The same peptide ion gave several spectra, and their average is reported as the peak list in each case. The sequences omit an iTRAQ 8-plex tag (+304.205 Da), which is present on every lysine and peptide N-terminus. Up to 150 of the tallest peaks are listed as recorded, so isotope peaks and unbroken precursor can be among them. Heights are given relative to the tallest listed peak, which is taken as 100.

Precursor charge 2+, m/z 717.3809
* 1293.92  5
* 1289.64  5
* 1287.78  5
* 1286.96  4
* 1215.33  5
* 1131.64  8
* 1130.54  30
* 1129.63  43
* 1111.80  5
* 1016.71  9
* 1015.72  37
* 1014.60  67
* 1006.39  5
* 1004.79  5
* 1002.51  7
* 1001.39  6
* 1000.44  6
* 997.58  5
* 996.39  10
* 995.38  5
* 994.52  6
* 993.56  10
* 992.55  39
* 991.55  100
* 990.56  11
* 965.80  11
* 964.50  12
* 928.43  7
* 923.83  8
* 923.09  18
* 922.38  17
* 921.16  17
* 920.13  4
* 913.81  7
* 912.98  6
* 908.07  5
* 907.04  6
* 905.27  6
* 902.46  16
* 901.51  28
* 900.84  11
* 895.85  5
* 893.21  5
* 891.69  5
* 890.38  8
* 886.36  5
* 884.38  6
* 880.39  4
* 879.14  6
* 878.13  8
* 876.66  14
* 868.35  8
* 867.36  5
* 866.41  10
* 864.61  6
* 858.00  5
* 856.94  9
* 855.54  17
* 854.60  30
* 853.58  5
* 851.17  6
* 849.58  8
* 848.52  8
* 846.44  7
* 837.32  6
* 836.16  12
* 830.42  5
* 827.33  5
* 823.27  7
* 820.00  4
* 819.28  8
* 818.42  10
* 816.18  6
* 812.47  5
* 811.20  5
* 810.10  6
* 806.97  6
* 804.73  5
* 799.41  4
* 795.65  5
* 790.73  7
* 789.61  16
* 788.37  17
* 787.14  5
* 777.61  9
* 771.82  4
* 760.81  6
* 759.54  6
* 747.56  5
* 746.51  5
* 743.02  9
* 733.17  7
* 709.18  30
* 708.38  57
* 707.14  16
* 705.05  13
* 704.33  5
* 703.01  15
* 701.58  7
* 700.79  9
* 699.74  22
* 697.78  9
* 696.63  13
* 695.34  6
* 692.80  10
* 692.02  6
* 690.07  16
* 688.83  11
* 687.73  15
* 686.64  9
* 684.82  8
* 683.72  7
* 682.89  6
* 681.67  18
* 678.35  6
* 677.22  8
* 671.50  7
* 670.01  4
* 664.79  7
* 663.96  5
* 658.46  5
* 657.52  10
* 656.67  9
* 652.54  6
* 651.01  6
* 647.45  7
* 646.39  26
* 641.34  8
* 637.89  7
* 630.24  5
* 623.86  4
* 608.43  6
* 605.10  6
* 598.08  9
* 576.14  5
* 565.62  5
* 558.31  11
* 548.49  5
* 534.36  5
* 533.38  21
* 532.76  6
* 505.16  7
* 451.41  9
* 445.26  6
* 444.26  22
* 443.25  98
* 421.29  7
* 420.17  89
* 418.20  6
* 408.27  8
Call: DIIMVDHMR, near certain
Molecular formula: C54[13C]7H104N17[15N]O17S2
Monoisotopic mass: 1432.7473 Da
Share of listed intensity explained: 39%
Bonds covered: 6 of 8
Residues whose order the peaks leave open: H7-R9
Identified fragments: 420.17: b1, 421.29: b1 iso1, 443.25: y3, 444.26: y3 iso1, 451.41: y7^2+, 533.38: b2, 534.36: b2 iso1, 558.31: y4, 646.39: b3, 647.45: b3 iso1, 708.38: prec-18^2+, 759.54: b4-18, 777.61: b4, 788.37: y6, 848.52: a5, 876.66: b5, 901.51: y7, 902.46: y7 iso1, 991.55: b6, 992.55: b6 iso1, 1014.60: y8, 1015.72: y8 iso1

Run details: The sample is from Arabidopsis thaliana. The data were collected using CID fragmentation. Fragment tolerance: 0.5 m/z.